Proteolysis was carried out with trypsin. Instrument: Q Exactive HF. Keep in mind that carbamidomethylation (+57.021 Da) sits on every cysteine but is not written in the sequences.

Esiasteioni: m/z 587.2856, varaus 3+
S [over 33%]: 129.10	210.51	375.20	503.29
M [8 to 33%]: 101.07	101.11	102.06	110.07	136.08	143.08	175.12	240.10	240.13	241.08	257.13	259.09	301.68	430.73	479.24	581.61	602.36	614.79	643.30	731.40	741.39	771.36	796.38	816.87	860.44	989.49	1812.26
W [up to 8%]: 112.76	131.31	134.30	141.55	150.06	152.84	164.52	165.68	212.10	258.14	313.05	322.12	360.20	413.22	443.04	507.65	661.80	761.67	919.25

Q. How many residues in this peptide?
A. 14 amino acid residues.

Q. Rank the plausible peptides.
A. KEEQQQEEEVKAER - 0.99

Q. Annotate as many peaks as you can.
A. 101.07: immonium Q; 101.11: a1; 102.06: immonium E; 175.12: y1; 240.13: b2-H2O; 241.08: internal-EE-H2O; 257.13: internal-QQ; 258.14: b2; 259.09: internal-EE; 301.68: y5²⁺; 375.20: y3; 430.73: y7²⁺; 503.29: y4; 581.61: parent-NH3³⁺; 602.36: y5; 614.79: y10-NH3²⁺; 643.30: b5; 731.40: y6; 771.36: b6; 860.44: y7; 989.49: y8

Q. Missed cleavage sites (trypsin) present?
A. 2 (after K1 and K11).

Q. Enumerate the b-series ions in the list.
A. b2, b5 and b6.

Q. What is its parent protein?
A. RNA-binding protein 25-like isoform X4 (LOC116309075, A0A6P8JH08, Actinia tenebrosa), residues 69 to 82.

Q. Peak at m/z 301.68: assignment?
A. m/z 301.68 represents y5²⁺, namely the last 5 residues (VKAER), charge 2+.